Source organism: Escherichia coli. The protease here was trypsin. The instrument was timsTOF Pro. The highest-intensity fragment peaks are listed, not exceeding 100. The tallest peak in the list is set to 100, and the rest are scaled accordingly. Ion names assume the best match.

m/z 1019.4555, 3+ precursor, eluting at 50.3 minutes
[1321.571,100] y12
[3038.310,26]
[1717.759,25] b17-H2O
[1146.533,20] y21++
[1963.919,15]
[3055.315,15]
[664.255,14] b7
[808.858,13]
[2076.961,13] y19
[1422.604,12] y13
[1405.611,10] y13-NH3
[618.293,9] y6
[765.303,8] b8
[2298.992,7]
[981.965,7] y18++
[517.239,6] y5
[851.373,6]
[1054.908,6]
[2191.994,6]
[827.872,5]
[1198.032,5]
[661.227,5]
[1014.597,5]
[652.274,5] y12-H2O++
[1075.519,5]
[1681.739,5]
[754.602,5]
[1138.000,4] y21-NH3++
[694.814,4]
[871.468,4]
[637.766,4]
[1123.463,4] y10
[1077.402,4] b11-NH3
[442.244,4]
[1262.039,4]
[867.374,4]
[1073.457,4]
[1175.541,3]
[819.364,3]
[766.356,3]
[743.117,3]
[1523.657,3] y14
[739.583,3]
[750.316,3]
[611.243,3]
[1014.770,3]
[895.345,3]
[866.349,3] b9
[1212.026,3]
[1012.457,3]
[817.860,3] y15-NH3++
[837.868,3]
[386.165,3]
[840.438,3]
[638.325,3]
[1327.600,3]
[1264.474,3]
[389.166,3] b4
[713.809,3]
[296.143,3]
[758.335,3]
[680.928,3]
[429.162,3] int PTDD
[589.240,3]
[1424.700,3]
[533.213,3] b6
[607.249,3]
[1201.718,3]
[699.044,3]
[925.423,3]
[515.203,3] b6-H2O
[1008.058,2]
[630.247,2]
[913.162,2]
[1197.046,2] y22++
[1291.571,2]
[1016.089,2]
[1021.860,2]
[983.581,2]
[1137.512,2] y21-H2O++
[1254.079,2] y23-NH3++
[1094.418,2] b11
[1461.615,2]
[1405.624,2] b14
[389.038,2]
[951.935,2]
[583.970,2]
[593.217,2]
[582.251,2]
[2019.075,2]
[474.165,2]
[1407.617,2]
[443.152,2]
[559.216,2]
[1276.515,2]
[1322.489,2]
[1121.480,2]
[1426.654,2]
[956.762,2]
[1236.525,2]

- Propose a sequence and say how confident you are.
  ATTDSGMTTNNPTLQTTPTDDQFTNNGGR
How sure: 99%

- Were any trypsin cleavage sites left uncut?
  No site was missed.

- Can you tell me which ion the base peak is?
  m/z 1321.571 represents y12, namely the last 12 residues (PTDDQFTNNGGR), charge 1+.

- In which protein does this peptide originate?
  Penicillin-binding protein activator LpoA (lpoA, P45464), residues 506 to 534.

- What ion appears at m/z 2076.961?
  For m/z 2076.961, the assignment is y19: the last 19 residues (NPTLQTTPTDDQFTNNGGR), charge 1+.